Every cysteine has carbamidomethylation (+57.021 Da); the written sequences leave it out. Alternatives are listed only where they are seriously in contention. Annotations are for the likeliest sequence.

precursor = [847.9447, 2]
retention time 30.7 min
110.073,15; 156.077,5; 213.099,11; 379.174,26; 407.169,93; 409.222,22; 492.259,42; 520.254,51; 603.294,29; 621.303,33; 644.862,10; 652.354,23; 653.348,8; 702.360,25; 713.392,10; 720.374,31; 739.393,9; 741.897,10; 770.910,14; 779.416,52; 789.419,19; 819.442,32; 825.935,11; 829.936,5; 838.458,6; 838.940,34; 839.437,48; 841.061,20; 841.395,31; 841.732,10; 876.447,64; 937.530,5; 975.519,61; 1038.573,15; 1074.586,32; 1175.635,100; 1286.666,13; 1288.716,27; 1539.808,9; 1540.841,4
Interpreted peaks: 110.07 immonium H, 156.08 y1, 213.10 y2, 379.17 a4, 407.17 b4, 409.22 y4, 492.26 a5, 520.25 b5, 603.29 b6-H2O, 621.30 b6, 644.86 y12++, 652.35 y6, 702.36 b7-H2O, 713.39 y13++, 720.37 b7, 741.90 b14++, 789.42 y7, 819.44 b8, 838.94 p-H2O++, 839.44 p-NH3++, 876.45 y8, 975.52 y9, 1074.59 y10, 1175.64 y11, 1286.67 b12, 1288.72 y12, 1539.81 b15
First choice: [Gln->pyro-Glu]-QGTHITVVSHSRPVGH [confident, 99%]
Monoisotopic mass: 1693.8649 Da
Error: +5.9 ppm
Matched intensity: 82%
Bond coverage: 11 of 15
Protein: Pyruvate dehydrogenase E1 component subunit beta, mitochondrial (PDHB, P11177)
Taxon: Homo sapiens
Neutral mass: 1693.875 Da
Residues the ladder does not order: Q1-T3, S11-R12, P13-V14

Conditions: Sample organism: Homo sapiens. MS2 fragmentation method: HCD.